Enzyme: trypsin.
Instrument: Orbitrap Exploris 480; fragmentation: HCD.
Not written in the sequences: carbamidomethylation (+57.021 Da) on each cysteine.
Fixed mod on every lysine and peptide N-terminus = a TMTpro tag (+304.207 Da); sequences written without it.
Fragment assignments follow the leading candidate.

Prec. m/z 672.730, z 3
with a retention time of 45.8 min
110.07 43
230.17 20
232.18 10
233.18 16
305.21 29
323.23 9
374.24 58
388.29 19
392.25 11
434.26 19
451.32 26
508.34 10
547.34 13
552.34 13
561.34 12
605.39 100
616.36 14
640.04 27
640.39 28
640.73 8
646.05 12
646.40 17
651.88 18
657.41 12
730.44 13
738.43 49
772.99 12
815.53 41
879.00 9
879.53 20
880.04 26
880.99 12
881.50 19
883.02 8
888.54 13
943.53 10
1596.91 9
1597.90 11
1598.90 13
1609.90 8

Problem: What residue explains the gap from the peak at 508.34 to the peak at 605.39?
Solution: Gap of 97.05 observed, consistent with residue mass 97.05 for proline (P).

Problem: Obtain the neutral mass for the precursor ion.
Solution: 2015.168 Da, the result of (m/z minus 1.00728) times 3.

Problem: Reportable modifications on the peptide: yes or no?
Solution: Yes, specifically phosphorylation on S1.

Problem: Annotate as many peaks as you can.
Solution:
m/z 451.32: y1
m/z 508.34: y2
m/z 605.39: y3
m/z 815.53: y5
m/z 772.99: y9^2+
m/z 552.34: b5-H3PO4^2+
m/z 657.41: b7-H3PO4^2+
m/z 730.44: internal PEAK
m/z 305.21: whole tag

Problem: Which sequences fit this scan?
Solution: S(ph)PEAKPLPGK 99%